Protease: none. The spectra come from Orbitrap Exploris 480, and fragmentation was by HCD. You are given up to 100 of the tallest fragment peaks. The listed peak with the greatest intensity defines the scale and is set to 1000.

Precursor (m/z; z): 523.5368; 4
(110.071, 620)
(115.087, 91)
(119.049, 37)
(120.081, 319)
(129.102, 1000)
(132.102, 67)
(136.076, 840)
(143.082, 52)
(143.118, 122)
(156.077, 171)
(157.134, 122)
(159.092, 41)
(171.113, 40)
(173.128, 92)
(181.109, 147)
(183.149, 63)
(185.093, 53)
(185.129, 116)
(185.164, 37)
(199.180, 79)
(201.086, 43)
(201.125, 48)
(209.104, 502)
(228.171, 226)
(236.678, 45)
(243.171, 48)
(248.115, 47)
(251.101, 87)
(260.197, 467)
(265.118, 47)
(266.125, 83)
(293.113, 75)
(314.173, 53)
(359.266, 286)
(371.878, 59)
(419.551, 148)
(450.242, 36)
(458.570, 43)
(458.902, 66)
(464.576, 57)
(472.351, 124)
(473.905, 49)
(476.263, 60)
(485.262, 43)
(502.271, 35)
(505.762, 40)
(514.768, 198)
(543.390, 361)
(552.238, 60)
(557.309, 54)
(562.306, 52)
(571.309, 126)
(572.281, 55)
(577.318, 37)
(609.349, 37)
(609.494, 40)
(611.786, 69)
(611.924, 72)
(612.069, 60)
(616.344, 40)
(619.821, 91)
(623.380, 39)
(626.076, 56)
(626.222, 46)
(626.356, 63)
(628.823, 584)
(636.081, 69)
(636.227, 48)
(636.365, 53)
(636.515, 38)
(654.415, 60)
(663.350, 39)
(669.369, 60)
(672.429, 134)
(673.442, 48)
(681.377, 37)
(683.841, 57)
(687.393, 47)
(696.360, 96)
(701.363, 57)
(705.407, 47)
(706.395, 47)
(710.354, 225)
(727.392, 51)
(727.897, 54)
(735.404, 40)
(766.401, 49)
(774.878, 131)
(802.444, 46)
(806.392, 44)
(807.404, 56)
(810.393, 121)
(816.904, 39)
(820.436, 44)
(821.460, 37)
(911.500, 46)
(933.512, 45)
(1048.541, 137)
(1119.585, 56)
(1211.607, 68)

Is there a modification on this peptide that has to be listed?
No, nothing to report.

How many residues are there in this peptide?
19 amino acid residues.

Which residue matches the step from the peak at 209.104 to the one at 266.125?
The peaks are 57.021 apart, matching glycine (G) with residue mass 57.021.

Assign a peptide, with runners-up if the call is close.
HAGPITKHGEIDYEAIVKL [confident, 99%]

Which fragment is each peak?
y1 at 132.102; y2 at 260.197; y3 at 359.266; y4 at 472.351; y4^2+ at 236.678; y5 at 543.390; y6 at 672.429; b2 at 209.104; b3 at 266.125; b5 at 476.263; b7 at 705.407; b9^2+ at 450.242; b10^2+ at 514.768; b11^2+ at 571.309; b12^2+ at 628.823; b12^3+ at 419.551; b13^2+ at 710.354; b13^3+ at 473.905; b14^2+ at 774.878; b15^2+ at 810.393; y2-17 at 243.171; y6-18 at 654.415; y17-17^2+ at 933.512; b3-18 at 248.115; b7-18 at 687.393; b10-18^2+ at 505.762; b11-18^2+ at 562.306; b12-18^2+ at 619.821; a2 at 181.109; internal-AI-28 at 157.134; internal-AI at 185.129; internal-EA at 201.086; internal-VK at 228.171; internal-YE-28 at 265.118; internal-YE at 293.113; internal-EAI at 314.173; imm. H at 110.071; imm. Y at 136.076

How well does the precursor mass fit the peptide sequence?
+1.0 ppm, based on a calculated m/z of 523.5363.

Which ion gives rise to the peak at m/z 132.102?
m/z 132.102 is due to y1, that is, the last residue (L), charge 1+.

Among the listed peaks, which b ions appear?
b2, b3, b5, b7, b9, b10, b11, b12, b13, b14 and b15.